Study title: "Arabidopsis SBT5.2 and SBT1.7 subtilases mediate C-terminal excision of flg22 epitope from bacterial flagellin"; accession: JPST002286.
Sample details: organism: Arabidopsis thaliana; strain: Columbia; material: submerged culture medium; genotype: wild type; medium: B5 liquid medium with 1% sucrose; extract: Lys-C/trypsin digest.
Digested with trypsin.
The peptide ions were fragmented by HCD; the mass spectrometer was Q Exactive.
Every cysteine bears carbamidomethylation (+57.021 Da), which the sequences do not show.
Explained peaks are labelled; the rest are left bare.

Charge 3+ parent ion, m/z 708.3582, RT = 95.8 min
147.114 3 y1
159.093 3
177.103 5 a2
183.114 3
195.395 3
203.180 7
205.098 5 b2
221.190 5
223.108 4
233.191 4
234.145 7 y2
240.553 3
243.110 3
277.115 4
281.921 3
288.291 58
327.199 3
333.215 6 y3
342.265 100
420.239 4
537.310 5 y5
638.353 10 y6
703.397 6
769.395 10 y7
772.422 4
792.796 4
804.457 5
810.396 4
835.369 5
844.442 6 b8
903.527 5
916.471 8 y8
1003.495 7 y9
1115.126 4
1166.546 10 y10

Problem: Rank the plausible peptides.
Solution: GFLNQANVLYSFMTGFVSK
ID confidence: high

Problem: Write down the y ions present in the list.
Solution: y1, y2, y3, y5, y6, y7, y8, y9 and y10.

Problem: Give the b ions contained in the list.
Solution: b2 and b8.